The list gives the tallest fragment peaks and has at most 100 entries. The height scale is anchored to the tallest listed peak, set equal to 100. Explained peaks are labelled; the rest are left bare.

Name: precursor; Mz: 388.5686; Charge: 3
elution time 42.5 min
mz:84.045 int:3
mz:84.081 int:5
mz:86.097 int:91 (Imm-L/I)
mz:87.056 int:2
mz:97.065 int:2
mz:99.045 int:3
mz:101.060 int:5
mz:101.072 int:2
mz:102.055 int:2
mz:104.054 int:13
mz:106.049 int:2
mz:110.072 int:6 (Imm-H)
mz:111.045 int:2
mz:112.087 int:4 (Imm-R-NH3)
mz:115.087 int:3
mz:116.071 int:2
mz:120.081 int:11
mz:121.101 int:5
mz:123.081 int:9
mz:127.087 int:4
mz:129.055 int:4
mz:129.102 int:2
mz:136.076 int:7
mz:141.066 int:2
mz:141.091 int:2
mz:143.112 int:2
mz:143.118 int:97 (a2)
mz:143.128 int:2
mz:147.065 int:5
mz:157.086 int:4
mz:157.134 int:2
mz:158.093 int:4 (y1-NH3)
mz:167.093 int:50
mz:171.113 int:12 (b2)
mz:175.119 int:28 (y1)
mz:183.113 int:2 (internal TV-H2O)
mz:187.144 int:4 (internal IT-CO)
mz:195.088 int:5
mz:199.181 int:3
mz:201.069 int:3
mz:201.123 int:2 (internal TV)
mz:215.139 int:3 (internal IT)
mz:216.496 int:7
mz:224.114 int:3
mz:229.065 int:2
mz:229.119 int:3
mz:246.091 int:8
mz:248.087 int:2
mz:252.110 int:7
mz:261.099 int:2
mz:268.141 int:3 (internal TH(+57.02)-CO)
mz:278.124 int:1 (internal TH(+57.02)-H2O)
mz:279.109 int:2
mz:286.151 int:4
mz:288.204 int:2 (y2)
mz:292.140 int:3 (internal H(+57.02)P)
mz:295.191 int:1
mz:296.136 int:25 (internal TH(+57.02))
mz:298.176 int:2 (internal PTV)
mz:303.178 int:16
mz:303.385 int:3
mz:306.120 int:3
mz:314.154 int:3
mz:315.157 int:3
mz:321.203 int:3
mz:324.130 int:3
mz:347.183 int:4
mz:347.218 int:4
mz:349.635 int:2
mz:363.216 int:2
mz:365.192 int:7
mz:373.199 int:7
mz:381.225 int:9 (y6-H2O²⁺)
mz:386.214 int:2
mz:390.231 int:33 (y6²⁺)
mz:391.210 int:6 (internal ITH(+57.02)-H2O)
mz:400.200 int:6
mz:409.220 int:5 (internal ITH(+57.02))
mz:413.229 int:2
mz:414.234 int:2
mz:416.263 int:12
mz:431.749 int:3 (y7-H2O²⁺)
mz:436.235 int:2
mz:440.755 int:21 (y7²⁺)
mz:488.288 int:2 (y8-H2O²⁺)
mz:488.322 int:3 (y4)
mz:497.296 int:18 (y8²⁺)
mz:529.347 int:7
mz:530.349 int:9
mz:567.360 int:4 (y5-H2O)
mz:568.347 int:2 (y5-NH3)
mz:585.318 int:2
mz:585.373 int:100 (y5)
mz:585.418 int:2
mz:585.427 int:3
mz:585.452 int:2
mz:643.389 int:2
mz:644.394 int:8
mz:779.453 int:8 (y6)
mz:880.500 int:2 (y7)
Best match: GIITH(+57.02)PTVLR
Confidence: 90%
Elemental formula: C52H90N16O14; Monoisotopic mass: 1162.6822 Da; Mass error: +1.5 ppm; Precursor neutral mass: 1162.684 Da

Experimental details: Source species: Methanococcus maripaludis. Sample details: strain: JJ (DSM 2067); genome: CP026606; material: cells; medium: McSe medium. Cleavage enzyme: trypsin. MS instrument: Q Exactive | fragmentation: HCD.